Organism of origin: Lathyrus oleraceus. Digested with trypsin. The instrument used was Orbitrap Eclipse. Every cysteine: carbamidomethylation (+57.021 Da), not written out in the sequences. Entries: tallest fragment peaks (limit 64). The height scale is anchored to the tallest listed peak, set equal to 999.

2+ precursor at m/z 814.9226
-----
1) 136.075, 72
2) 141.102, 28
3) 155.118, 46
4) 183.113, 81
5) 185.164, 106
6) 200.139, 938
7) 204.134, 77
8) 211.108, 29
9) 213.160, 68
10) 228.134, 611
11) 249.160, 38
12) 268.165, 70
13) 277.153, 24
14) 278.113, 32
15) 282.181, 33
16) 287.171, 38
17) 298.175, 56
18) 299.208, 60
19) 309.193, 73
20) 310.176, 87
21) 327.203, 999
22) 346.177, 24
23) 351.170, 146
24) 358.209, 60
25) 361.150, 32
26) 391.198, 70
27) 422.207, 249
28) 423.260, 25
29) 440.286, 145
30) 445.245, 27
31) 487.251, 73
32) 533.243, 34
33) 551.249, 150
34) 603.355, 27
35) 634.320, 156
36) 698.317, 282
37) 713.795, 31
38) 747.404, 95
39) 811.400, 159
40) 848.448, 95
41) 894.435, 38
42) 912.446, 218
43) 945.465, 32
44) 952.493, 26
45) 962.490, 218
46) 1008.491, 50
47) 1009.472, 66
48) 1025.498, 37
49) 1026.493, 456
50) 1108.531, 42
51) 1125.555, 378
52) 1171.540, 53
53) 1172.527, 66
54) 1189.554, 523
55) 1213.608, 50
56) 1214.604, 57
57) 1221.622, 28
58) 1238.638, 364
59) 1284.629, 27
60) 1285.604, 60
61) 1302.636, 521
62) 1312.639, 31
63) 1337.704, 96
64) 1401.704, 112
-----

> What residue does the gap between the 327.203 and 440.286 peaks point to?
The match is leucine or isoleucine (L/I): gap 113.083, residue mass 113.084.

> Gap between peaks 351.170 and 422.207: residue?
Delta = 71.037; match: alanine (A) (residue mass 71.037).

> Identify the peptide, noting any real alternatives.
NLVLYNTLFEAM[+15.9949]GK
Match confidence: confident, 99%

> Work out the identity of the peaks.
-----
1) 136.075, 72 [imm. Y]
2) 141.102, 28 [unassigned]
3) 155.118, 46 [unassigned]
4) 183.113, 81 [unassigned]
5) 185.164, 106 [int LV-CO]
6) 200.139, 938 [a2]
7) 204.134, 77 [y2]
8) 211.108, 29 [b2-NH3]
9) 213.160, 68 [int LV]
10) 228.134, 611 [b2]
11) 249.160, 38 [int LY-CO]
12) 268.165, 70 [unassigned]
13) 277.153, 24 [int LY]
14) 278.113, 32 [int YN]
15) 282.181, 33 [unassigned]
16) 287.171, 38 [y3-CH4SO]
17) 298.175, 56 [unassigned]
18) 299.208, 60 [a3]
19) 309.193, 73 [b3-H2O]
20) 310.176, 87 [b3-NH3]
21) 327.203, 999 [b3]
22) 346.177, 24 [unassigned]
23) 351.170, 146 [y3]
24) 358.209, 60 [y4-CH4SO]
25) 361.150, 32 [unassigned]
26) 391.198, 70 [int LYN]
27) 422.207, 249 [y4]
28) 423.260, 25 [b4-NH3]
29) 440.286, 145 [b4]
30) 445.245, 27 [unassigned]
31) 487.251, 73 [y5-CH4SO]
32) 533.243, 34 [y5-H2O]
33) 551.249, 150 [y5]
34) 603.355, 27 [b5]
35) 634.320, 156 [y6-CH4SO]
36) 698.317, 282 [y6]
37) 713.795, 31 [unassigned]
38) 747.404, 95 [y7-CH4SO]
39) 811.400, 159 [y7]
40) 848.448, 95 [y8-CH4SO]
41) 894.435, 38 [y8-H2O]
42) 912.446, 218 [y8]
43) 945.465, 32 [unassigned]
44) 952.493, 26 [unassigned]
45) 962.490, 218 [y9-CH4SO]
46) 1008.491, 50 [unassigned]
47) 1009.472, 66 [y9-NH3]
48) 1025.498, 37 [unassigned]
49) 1026.493, 456 [y9]
50) 1108.531, 42 [unassigned]
51) 1125.555, 378 [y10-CH4SO]
52) 1171.540, 53 [y10-H2O]
53) 1172.527, 66 [y10-NH3]
54) 1189.554, 523 [y10]
55) 1213.608, 50 [unassigned]
56) 1214.604, 57 [unassigned]
57) 1221.622, 28 [unassigned]
58) 1238.638, 364 [y11-CH4SO]
59) 1284.629, 27 [y11-H2O]
60) 1285.604, 60 [y11-NH3]
61) 1302.636, 521 [y11]
62) 1312.639, 31 [unassigned]
63) 1337.704, 96 [y12-CH4SO]
64) 1401.704, 112 [y12]
-----